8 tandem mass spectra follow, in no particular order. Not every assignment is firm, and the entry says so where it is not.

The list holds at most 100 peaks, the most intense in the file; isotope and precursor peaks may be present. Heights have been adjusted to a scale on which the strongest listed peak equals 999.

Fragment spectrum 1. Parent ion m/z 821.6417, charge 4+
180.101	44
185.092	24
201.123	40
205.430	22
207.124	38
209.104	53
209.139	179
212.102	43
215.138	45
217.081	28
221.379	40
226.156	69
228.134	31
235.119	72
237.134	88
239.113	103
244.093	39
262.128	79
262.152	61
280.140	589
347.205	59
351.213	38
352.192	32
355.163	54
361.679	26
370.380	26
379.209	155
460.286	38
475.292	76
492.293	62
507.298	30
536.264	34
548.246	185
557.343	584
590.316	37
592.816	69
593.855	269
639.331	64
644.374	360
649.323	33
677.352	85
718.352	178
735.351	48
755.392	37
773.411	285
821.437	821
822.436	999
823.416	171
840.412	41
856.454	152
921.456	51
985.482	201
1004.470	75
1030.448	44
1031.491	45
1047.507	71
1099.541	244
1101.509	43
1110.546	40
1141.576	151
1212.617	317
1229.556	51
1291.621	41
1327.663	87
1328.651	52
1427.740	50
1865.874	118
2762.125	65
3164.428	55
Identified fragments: 347.205 y3; 460.286 y4; 557.343 y5; 644.374 y6; 773.411 y7; 1865.874 y16; 1047.507 y18++; 280.140 b3; 379.209 b4; 492.293 b5; 639.331 b6; 1004.470 b18++; 755.392 y7-H2O; 856.454 y8-CH4SO; 1031.491 y9-H2O; 1099.541 y10-CH4SO; 1212.617 y11-CH4SO; 262.128 b3-H2O; 536.264 b10-H2O++; 351.213 a4
First choice: AAHVLM[+15.9949]PHESTVEHTHVDINEM[+15.9949]ESPLATR - 0.90
Source protein: Cytosolic purine 5'-nucleotidase (NT5C2, P49902)
Neutral mass: 3282.538 Da

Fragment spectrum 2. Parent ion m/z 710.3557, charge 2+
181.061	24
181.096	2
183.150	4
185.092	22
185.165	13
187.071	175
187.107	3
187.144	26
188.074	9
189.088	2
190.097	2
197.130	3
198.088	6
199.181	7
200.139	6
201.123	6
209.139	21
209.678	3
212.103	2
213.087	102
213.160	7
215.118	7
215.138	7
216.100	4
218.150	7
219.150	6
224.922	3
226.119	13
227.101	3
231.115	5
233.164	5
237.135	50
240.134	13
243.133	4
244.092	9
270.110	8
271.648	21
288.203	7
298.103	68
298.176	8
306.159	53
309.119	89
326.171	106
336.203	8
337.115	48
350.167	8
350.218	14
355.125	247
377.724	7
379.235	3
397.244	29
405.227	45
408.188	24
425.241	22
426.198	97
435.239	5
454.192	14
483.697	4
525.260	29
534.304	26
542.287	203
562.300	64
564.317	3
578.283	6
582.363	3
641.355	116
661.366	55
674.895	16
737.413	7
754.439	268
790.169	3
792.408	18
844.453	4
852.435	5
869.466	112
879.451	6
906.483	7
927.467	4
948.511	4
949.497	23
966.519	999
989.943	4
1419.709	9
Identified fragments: 306.159 y2; 405.227 y3; 542.287 y4; 641.355 y5; 754.439 y6; 377.724 y6++; 869.466 y7; 435.239 y7++; 966.519 y8; 298.103 b3; 355.125 b4; 454.192 b5; 525.260 y4-NH3; 737.413 y6-NH3; 852.435 y7-NH3; 948.511 y8-H2O; 949.497 y8-NH3; 337.115 b4-H2O; 270.110 a3; 426.198 a5; 1419.709 prec; 185.092 internal PD-CO; 185.165 internal LV-CO; 187.071 internal GE; 197.130 internal VP; 209.139 internal VH-CO; 213.087 internal PD; 213.160 internal LV; 231.115 internal VM; 237.135 internal VH; 244.092 internal GEG; 326.171 internal PDL; 336.203 internal VHV; 350.218 internal LVH; 425.241 internal VPDL; 562.300 internal PDLVH; 661.366 internal PDLVHV; 188.074 internal GE isotope
First choice: [-17.0265]-QGEGVPDLVHVMR - 0.99
Source protein: Protein phosphatase 1A (PPM1A, P35813)
Neutral mass: 1418.697 Da

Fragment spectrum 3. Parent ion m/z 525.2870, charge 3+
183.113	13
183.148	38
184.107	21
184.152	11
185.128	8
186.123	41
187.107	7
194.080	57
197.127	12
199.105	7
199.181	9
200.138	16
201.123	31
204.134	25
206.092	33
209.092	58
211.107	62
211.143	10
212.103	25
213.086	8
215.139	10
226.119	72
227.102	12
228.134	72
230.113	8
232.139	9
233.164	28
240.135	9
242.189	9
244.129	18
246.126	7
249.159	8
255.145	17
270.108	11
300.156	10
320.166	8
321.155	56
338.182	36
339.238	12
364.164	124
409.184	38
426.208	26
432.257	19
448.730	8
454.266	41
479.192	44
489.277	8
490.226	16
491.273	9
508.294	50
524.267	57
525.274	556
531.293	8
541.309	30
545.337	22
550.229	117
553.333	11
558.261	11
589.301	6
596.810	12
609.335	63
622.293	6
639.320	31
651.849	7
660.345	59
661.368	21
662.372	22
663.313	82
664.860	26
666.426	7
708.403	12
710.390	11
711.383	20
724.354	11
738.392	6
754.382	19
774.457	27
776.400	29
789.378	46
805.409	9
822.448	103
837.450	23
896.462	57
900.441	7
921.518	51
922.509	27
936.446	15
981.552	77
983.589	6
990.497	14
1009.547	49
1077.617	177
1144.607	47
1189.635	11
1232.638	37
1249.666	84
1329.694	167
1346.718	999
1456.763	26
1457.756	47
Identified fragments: 338.182 y2; 609.335 y5; 708.403 y6; 822.448 y7; 921.518 y8; 1077.617 y9; 1249.666 y11; 1346.718 y12; 228.134 b2; 321.155 y2-NH3; 1232.638 y11-NH3; 1329.694 y12-NH3; 664.860 y12-H2O++; 1456.763 y13-H2O; 1457.756 y13-NH3; 211.107 b2-NH3; 200.138 a2; 183.113 internal VT-H2O; 201.123 internal VT; 226.119 internal QP; 270.108 internal PGD; 426.208 internal PGDR; 639.320 internal PGDRVN
First choice: VQPGDRVNVTGIYR - 0.99
Source protein: DNA replication licensing factor MCM4 (MCM4, P33991)
Neutral mass: 1572.839 Da

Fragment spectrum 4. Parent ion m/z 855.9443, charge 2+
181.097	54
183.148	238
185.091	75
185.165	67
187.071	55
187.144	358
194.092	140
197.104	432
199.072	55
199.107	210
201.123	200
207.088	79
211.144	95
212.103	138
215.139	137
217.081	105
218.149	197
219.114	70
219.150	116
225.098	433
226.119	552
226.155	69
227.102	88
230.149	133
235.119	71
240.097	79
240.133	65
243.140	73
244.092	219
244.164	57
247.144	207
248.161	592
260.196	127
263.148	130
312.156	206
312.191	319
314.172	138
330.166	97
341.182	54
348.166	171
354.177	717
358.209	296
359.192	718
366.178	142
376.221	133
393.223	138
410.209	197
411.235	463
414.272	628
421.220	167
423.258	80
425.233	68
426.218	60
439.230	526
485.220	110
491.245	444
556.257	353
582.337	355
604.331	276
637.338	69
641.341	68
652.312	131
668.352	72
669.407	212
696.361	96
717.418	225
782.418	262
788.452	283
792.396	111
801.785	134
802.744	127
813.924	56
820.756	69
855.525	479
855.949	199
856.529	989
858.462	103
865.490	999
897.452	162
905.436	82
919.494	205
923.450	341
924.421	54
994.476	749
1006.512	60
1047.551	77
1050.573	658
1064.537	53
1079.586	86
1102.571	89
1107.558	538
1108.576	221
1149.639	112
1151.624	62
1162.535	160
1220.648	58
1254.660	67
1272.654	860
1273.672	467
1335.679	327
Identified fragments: 248.161 y2; 376.221 y3; 491.245 y4; 604.331 y5; 717.418 y6; 788.452 y7; 919.494 y8; 1047.551 y9; 1272.654 y11; 215.139 b2; 439.230 b4; 792.396 b7; 923.450 b8; 994.476 b9; 1107.558 b10; 1220.648 b11; 1335.679 b12; 668.352 b12++; 230.149 y2-H2O; 358.209 y3-H2O; 359.192 y3-NH3; 1254.660 y11-H2O; 696.361 y12-H2O++; 421.220 b4-H2O; 905.436 b8-H2O; 187.144 a2; 411.235 a4; 855.949 prec++; 354.177 internal PQQ; 485.220 internal PQQM; 556.257 internal PQQMA
First choice: TLSHPQQMALLDQTK - 0.99
Source protein: Talin-1 (TLN1, Q9Y490)
Neutral mass: 1709.874 Da

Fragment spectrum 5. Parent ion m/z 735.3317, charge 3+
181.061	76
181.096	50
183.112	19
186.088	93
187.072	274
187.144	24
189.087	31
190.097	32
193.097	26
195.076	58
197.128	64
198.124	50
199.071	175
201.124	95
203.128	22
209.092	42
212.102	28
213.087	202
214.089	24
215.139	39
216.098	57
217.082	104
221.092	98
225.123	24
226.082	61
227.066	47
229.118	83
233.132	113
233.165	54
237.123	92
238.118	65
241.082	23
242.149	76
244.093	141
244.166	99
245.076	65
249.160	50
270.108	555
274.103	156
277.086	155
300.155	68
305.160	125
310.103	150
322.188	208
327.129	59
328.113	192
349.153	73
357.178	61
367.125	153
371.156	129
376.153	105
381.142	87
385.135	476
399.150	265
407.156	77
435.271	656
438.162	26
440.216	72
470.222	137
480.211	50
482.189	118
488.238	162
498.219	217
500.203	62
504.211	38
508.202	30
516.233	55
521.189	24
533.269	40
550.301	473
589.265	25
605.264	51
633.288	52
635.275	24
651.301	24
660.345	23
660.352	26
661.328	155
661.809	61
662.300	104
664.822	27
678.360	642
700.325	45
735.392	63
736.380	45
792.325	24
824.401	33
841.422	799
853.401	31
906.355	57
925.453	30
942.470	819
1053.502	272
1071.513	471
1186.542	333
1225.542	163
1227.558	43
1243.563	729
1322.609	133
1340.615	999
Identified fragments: 322.188 y2; 435.271 y3; 550.301 y4; 678.360 y5; 841.422 y6; 942.470 y7; 1071.513 y8; 1186.542 y9; 1243.563 y10; 1340.615 y11; 217.082 b2; 516.233 b5; 305.160 y2-NH3; 533.269 y4-NH3; 660.345 y5-H2O; 661.328 y5-NH3; 824.401 y6-NH3; 1053.502 y8-H2O; 1225.542 y10-H2O; 1322.609 y11-H2O; 661.809 y11-H2O++; 662.300 y11-NH3++; 199.071 b2-H2O; 328.113 b3-H2O; 385.135 b4-H2O; 498.219 b5-H2O; 189.087 a2; 488.238 a5; 186.088 internal GQ; 187.072 internal EG; 193.097 internal YG-CO; 201.124 internal DI-CO; 216.098 internal QD-CO; 221.092 internal YG; 227.066 internal DE-H2O; 229.118 internal DI; 244.093 internal QD; 245.076 internal DE; 270.108 internal PGD; 274.103 internal SEG; 300.155 internal EGL; 349.153 internal YGQ; 357.178 internal QDI; 399.150 internal PGDE; 407.156 internal YQD; 500.203 internal PGDET; 508.202 internal TYQD
First choice: ESEGLYGQPGDETYQDIFR - 0.99
Source protein: Arf-GAP with coiled-coil, ANK repeat and PH domain-containing protein 2 (ACAP2, Q15057)
Neutral mass: 2202.973 Da

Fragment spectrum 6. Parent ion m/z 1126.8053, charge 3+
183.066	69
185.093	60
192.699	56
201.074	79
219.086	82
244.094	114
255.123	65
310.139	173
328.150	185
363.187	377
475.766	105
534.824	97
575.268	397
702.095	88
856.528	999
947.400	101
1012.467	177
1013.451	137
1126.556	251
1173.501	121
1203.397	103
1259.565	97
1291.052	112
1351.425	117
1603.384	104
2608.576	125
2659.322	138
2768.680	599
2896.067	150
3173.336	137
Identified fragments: 363.187 y3; 575.268 y5; 1012.467 y9; 1173.501 y20++; 310.139 internal PTE-H2O; 328.150 internal PTE
First choice: VPTEENEM[+15.9949]SSEADMEC[+57.0215]LNQRPPENPDTDK - 0.55
Neutral mass: 3377.394 Da

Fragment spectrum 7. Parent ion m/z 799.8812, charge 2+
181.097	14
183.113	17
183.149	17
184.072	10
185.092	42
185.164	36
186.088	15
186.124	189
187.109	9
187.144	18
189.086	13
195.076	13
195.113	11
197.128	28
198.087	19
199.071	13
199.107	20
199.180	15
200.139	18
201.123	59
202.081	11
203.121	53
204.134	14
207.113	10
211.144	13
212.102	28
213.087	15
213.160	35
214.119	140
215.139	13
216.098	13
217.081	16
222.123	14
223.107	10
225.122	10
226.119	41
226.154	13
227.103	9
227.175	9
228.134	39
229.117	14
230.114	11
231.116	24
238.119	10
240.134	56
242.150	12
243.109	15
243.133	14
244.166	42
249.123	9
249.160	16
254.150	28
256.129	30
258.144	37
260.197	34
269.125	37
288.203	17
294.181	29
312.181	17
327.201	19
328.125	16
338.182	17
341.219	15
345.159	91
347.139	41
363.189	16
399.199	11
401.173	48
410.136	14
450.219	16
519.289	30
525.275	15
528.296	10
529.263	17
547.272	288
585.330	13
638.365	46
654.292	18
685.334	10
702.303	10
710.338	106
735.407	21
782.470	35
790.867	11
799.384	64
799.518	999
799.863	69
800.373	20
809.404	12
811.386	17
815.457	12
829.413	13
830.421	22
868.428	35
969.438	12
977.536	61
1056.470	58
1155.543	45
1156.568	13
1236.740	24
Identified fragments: 363.189 y3; 450.219 y4; 547.272 y5; 710.338 y6; 809.404 y7; 969.438 y8; 1056.470 y9; 1155.543 y10; 214.119 b2; 345.159 b3; 258.144 y2-H2O; 529.263 y5-H2O; 186.124 a2; 347.139 internal VSC[+57.0215]
First choice: NVMVVSC[+57.0215]VYPSSEK - 0.99
Source protein: Serine/threonine-protein phosphatase 4 regulatory subunit 2 (PPP4R2, Q9NY27)
Neutral mass: 1597.748 Da

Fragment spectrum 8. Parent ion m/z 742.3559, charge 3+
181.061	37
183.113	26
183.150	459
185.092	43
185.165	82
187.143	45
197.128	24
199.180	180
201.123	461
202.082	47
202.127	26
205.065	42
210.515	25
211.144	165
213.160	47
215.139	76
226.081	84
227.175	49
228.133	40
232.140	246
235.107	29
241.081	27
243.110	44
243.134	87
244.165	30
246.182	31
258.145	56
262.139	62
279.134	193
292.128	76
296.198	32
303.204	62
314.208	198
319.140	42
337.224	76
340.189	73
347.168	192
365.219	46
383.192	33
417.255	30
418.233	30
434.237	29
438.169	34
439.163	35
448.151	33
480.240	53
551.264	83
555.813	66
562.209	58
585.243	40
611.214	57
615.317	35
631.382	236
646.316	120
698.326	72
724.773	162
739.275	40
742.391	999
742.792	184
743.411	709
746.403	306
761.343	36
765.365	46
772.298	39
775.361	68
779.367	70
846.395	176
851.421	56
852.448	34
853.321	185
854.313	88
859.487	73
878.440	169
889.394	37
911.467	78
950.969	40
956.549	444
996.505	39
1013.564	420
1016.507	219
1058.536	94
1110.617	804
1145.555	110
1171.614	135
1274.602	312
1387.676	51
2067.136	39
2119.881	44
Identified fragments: 187.143 y3++; 631.382 y6; 746.403 y7; 859.487 y8; 956.549 y9; 1013.564 y10; 1110.617 y11; 555.813 y11++; 292.128 b2; 439.163 b3; 611.214 b5; 739.275 b6; 853.321 b7; 258.145 internal SGL; 365.219 internal PGPI; 383.192 internal GPID; 448.151 internal QM[+15.9949]GD
First choice: YQM[+15.9949]GDQNVYPGPIDNSGLLK - 0.99
Source protein: Ubiquitin carboxyl-terminal hydrolase 15 (USP15, Q9Y4E8)
Neutral mass: 2224.046 Da

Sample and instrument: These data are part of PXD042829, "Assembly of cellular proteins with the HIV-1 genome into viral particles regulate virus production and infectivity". The sample was obtained from Homo sapiens. Cleavage enzyme: trypsin. Instrument | Q Exactive. Fragment m/z values are singly charged equivalents where a charge could be assigned, and as recorded otherwise.